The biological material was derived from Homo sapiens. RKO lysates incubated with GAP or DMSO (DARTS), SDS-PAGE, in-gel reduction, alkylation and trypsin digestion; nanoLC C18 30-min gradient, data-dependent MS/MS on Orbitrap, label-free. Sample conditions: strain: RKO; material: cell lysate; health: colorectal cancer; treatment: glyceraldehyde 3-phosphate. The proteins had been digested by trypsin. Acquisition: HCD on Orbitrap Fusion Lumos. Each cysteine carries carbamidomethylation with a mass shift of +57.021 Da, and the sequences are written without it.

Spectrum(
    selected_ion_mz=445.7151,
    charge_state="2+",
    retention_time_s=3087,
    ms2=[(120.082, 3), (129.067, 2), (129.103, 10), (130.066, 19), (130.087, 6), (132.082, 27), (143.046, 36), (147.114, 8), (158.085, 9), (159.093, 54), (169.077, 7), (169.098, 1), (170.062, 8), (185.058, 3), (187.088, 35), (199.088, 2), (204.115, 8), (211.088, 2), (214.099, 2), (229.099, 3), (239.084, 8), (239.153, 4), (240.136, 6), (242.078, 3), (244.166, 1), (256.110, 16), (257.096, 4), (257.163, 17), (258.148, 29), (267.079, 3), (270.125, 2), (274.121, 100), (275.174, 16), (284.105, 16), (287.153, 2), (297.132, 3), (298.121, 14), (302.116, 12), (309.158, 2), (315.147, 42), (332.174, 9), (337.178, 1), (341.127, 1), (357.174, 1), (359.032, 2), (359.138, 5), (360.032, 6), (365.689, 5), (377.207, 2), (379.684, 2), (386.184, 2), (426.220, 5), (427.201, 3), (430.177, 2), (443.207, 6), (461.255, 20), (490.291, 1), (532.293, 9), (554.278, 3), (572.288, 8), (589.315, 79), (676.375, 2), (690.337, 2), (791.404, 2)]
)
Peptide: DWGAWQK
Assignment confidence: 0.98
Modifications: none; Elemental formula: C42H55N11O11; Matched intensity: 62%; Cleavages seen: 5 of 6; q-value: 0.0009; Neutral mass: 889.416 Da; Peptide ends: one end was not made by the enzyme; Residues the ladder does not order: D1-W2
Assigned peaks: 147.114: y1+, 275.174: y2+, 461.255: y3+, 532.293: y4+, 589.315: y5+, 302.116: b2+, 359.138: b3+, 430.177: b4+, 129.103: y1-H2O+, 130.087: y1-NH3+, 257.163: y2-H2O+, 258.148: y2-NH3+, 572.288: y5-NH3+, 284.105: b2-H2O+, 341.127: b3-H2O+, 274.121: a2+, 129.067: internal GA, 287.153: internal WQ-CO, 315.147: internal WQ, 386.184: internal AWQ, 443.207: internal GAWQ, 159.093: immonium W